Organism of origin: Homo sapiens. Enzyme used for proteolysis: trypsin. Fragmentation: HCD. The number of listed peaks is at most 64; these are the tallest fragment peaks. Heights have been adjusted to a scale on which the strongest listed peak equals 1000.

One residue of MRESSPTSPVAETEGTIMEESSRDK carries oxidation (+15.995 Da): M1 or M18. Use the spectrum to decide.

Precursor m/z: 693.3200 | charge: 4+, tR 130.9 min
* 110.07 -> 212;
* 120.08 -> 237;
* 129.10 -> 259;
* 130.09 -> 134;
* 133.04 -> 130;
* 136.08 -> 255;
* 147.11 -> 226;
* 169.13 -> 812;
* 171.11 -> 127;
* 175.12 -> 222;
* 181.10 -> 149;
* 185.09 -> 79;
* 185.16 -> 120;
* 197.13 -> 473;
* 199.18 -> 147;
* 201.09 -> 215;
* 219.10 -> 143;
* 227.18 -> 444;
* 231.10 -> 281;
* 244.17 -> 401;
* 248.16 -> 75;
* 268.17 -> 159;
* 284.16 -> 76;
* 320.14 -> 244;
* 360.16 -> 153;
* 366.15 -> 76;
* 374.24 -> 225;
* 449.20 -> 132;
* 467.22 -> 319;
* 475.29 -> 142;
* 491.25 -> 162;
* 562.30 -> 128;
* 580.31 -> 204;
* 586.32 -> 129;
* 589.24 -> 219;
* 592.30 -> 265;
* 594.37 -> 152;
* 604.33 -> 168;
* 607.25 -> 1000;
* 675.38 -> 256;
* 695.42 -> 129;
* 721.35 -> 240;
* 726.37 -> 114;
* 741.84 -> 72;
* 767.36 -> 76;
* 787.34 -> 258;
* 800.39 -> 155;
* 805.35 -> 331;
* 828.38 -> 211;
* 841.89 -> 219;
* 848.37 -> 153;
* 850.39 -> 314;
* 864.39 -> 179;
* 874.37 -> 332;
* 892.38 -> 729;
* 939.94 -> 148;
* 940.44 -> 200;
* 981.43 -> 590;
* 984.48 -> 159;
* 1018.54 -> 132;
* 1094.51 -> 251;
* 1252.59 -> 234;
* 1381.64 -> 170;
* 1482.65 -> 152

site: M1 | peptide: M[+15.9949]RESSPTSPVAETEGTIMEESSRDK. For b5 at 607.25, b8 at 892.38 and y8 at 981.43, M1 gives a match and placement on M18 gives none.

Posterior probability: 99%
Peak assignments: 147.11 (y1); 592.30 (y5); 721.35 (y6); 850.39 (y7); 981.43 (y8); 1094.51 (y9); 1252.59 (y11); 1381.64 (y12); 741.84 (y13++); 841.89 (y15++); 939.94 (y17++); 607.25 (b5); 805.35 (b7); 892.38 (b8); 129.10 (y1-H2O); 130.09 (y1-NH3); 589.24 (b5-H2O); 787.34 (b7-H2O); 828.38 (b8-CH4SO); 874.37 (b8-H2O); 864.39 (a8); 268.17 (internal-PVA); 284.16 (internal-SPV); 940.44 (y17++ 13C)